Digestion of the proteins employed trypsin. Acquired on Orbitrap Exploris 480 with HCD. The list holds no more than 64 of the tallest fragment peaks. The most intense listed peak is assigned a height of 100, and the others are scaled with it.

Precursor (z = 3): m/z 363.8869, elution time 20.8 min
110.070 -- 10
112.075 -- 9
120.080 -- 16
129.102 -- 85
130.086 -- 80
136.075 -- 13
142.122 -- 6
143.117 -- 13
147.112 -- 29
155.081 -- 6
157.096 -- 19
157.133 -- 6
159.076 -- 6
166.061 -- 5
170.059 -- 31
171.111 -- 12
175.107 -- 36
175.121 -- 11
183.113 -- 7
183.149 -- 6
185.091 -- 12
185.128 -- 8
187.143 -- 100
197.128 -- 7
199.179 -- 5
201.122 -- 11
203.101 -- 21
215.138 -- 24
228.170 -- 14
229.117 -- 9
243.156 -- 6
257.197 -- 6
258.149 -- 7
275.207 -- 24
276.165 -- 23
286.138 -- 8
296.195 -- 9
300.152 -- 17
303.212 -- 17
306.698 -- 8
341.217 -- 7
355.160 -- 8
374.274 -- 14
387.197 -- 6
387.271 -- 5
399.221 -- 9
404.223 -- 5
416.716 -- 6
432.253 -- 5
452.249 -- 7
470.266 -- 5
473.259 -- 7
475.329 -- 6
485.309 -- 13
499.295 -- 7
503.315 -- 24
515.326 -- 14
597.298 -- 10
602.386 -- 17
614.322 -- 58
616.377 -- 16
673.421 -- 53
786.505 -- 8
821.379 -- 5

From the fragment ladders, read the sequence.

Neutral precursor mass: 1088.639 Da, from m/z 363.8869 at charge 3+.

Reading from the C-terminal end, the y series starts at water plus a proton (19.018):
y1 147.112: +128.094 = K
y2 275.207: +128.095 = K
y3 374.274: +99.067 = V
y4 503.315: +129.041 = E
y5 602.386: +99.071 = V
y6 673.421: +71.035 = A
y7 786.505: +113.084 = L/I
The gap from the last y ion to the whole peptide (MH+) is 303.14, which corresponds to a gap that could be M(+15.99) + R

What the steps support is <gap 303.14>LAVEVKK; they leave the rest open. Leu and Ile weigh the same, so both are written L.

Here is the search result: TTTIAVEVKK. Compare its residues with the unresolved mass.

TTT weighs 303.143, for the gap of 303.14.
Whole peptide: calculated 1088.644 Da, measured 1088.639.

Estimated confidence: 99%
Interpreted peaks: 129.102 [y1-H2O], 130.086 [y1-NH3], 147.112 [y1], 175.107 [a2], 185.091 [b2-H2O], 203.101 [b2], 243.156 [y4-H2O 2+], 257.197 [y2-H2O], 275.207 [y2], 286.138 [b3-H2O], 300.152 [internal AVE], 374.274 [y3], 399.221 [b4-H2O], 485.309 [y4-H2O], 503.315 [y4], 602.386 [y5], 673.421 [y6], 786.505 [y7]